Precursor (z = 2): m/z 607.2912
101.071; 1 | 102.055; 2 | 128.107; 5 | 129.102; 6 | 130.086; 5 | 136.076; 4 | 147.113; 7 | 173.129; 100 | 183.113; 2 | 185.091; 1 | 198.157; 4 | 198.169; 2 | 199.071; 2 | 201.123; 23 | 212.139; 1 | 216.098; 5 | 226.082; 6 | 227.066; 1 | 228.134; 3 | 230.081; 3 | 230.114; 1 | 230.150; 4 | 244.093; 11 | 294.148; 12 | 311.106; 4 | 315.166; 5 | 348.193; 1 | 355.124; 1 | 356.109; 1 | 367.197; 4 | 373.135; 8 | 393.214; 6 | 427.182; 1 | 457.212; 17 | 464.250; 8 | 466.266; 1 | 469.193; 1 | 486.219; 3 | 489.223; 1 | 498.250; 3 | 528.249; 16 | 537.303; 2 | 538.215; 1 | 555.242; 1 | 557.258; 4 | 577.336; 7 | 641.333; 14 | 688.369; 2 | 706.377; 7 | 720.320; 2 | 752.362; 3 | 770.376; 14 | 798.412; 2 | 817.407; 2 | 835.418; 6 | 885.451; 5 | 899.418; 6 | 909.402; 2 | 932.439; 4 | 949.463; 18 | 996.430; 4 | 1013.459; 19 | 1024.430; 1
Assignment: SLNEELAYM(ox)K (high, 99%)
PTMs: oxidation on M9 | Calculated mass: 1212.5696 Da | Bond coverage: 8 of 9 | Order taken from the database: S1-L2
Peak assignments:
102.055  imm(E)
129.102  y1-H2O
130.086  y1-NH3
136.076  imm(Y)
147.113  y1
173.129  a2
183.113  b2-H2O
201.123  b2
216.098  internal NE-CO
226.082  internal NE-H2O
228.134  internal LN
230.150  y2-CH4SO
244.093  internal NE
294.148  y2
311.106  internal YM(ox)
315.166  b3
348.193  internal LAY
355.124  internal NEE-H2O
373.135  internal NEE
393.214  y3-CH4SO
427.182  b4-NH3
457.212  y3
464.250  y4-CH4SO
486.219  internal LNEE
528.249  y4
555.242  b5-H2O
577.336  y5-CH4SO
641.333  y5
706.377  y6-CH4SO
752.362  y6-H2O
770.376  y6
835.418  y7-CH4SO
899.418  y7
949.463  y8-CH4SO
996.430  y8-NH3
1013.459  y8

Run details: Material from Homo sapiens was analysed. Sample conditions: material: saliva; clinical group: healthy; fraction: 5. Fragmentation = HCD.